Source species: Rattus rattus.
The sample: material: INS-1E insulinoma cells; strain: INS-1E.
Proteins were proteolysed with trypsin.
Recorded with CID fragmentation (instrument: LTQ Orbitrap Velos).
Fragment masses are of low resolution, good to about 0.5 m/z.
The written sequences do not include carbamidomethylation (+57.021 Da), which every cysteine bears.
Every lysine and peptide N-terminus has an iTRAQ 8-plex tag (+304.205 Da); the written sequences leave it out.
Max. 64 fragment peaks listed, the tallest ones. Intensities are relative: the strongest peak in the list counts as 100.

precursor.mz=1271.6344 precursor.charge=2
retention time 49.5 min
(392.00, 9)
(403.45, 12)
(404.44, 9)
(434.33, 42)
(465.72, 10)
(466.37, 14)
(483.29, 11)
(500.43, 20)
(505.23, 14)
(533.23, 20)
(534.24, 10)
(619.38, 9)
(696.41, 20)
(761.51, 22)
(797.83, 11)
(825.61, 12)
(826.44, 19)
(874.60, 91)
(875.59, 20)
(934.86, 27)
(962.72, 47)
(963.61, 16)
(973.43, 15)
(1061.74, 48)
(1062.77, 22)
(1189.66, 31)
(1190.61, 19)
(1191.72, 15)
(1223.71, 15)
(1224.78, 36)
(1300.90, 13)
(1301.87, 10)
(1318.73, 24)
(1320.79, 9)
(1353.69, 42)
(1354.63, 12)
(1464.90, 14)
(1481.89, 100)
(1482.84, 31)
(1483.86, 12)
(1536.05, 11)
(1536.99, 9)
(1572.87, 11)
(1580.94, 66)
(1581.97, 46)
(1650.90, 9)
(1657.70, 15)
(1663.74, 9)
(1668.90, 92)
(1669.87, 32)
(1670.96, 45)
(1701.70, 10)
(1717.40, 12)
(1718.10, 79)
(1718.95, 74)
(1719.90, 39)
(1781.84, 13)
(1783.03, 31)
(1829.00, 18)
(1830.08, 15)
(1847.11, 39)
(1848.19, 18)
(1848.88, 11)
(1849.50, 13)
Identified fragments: y3 at 403.45 | y4 at 500.43 | y7 at 761.51 | y8 at 874.60 | y11 at 1189.66 | y12 at 1318.73 | y13 at 1481.89 | y14 at 1580.94 | y15 at 1718.10 | y16 at 1847.11 | b1 at 434.33 | b2 at 533.23 | b3 at 696.41 | b4 at 825.61 | b5 at 962.72 | b6 at 1061.74 | b7 at 1224.78 | b8 at 1353.69 | b11 at 1668.90 | b12 at 1781.84 | y4-NH3 at 483.29 | y13-NH3 at 1464.90 | y16-H2O at 1829.00 | b11-H2O at 1650.90 | y8 13C at 875.59 | b5 13C at 963.61 | b6 13C at 1062.77 | y11 13C at 1190.61 | b8 13C at 1354.63 | y13 13C at 1482.84 | y14 13C at 1581.97 | b11 13C at 1669.87 | y15 13C at 1718.95 | y16-H2O 13C at 1830.08 | y16 13C at 1848.19
Interpretation: EVYEHVYETVDISSSPEVR (prob. 99%)
PTMs: only the fixed ones
Chemical formula: C105[13C]7H172N27[15N]O39
Calculated mass: 2541.2542 Da
Precursor mass error: +0.0 ppm
Intensity explained: 74%
Measured neutral mass: 2541.254 Da
Stretches of unproven order: T9-D11, E17-R19